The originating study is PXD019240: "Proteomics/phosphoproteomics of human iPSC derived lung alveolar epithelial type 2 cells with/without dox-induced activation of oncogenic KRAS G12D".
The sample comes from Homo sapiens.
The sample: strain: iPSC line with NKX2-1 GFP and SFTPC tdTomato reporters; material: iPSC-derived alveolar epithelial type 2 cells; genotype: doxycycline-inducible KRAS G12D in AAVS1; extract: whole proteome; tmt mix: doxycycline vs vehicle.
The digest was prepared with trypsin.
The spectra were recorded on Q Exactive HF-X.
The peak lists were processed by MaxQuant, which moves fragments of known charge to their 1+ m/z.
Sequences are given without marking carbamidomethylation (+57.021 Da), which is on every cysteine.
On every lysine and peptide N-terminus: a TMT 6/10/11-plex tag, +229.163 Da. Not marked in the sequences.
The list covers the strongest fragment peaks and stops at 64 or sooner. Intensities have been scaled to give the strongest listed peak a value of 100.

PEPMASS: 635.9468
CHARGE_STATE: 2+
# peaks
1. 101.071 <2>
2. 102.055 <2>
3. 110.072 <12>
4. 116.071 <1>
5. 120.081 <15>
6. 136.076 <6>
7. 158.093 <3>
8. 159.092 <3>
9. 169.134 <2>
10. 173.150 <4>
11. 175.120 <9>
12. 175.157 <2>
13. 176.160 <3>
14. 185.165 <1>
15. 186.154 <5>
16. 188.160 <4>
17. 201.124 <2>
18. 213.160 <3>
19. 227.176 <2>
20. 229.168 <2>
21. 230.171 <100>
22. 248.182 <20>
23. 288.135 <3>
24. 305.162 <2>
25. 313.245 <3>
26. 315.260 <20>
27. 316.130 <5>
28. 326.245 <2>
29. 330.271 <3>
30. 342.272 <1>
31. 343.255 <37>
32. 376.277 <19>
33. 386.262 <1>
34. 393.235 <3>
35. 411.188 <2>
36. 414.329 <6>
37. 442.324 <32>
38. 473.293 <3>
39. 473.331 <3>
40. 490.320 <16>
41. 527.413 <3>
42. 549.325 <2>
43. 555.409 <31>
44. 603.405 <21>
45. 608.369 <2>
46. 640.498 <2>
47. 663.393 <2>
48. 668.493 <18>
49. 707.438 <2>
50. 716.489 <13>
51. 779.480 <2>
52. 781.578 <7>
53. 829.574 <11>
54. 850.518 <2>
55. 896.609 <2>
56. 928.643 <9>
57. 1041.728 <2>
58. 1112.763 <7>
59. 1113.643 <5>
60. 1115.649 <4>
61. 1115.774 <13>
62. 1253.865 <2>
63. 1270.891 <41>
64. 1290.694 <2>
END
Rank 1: LVLILNK
Chance of being right: 0.50
Other possibilities: LVILLNK (0.50)
Leucine and isoleucine cannot be told apart here.
Ion assignments (first sequence): internal-VL-CO at 185.165 | internal-VL at 213.160 | internal-LI at 227.176 | cleaved tag at 230.171 | a1 at 315.260 | internal-VLI at 326.245 | b1 at 343.255 | y1 at 376.277 | a2 at 414.329 | b2 at 442.324 | y2-NH3 at 473.293 | y2 at 490.320 | a3 at 527.413 | b3 at 555.409 | y3 at 603.405 | a4 at 640.498 | b4 at 668.493 | y4 at 716.489 | b5 at 781.578 | y5 at 829.574 | y6 at 928.643 | precursor at 1270.891